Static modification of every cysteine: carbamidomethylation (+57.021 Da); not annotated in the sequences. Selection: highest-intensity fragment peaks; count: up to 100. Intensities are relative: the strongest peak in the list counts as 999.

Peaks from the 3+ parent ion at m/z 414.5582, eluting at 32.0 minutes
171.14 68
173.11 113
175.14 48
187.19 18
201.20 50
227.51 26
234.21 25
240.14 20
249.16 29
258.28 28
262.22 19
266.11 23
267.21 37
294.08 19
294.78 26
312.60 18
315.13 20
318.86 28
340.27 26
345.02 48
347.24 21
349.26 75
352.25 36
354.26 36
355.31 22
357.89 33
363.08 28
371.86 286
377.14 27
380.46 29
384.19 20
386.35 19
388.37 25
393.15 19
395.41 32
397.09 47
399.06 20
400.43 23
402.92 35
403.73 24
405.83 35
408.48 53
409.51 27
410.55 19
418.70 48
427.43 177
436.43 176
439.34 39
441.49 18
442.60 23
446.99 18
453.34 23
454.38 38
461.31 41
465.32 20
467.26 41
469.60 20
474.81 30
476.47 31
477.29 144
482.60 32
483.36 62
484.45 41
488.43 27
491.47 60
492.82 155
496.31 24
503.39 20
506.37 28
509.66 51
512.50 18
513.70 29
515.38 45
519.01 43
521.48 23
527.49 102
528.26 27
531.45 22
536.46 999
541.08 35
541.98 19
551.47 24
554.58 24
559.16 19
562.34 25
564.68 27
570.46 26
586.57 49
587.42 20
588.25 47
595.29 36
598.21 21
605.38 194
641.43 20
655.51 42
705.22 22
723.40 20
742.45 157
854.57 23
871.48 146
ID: GLSLEHQKSSR (confidence 99%)
PTMs: none
Molecular formula: C51H88N18O18
Mass error: +0.3 ppm
Matched intensity: 50%
Protein's organism: Pogona vitticeps
Observed mass: 1240.653 Da
Residues the ladder does not order: G1-L2, S9-R11
Matched peaks: 536.46 is y9²⁺, 371.86 is y6²⁺, 605.38 is y5, 427.43 is y7-H2O²⁺, 436.43 is y7²⁺, 742.45 is y6, 492.82 is y8²⁺, 871.48 is y7, 477.29 is y4, 527.49 is y9-H2O²⁺, 349.26 is y3, 171.14 is b2

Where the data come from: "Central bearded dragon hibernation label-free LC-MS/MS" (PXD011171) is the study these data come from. The sample was prepared from Pogona vitticeps. For digestion, trypsin was used. Run on Orbitrap Fusion Lumos. Fragment masses are of low resolution, good to about 0.5 m/z.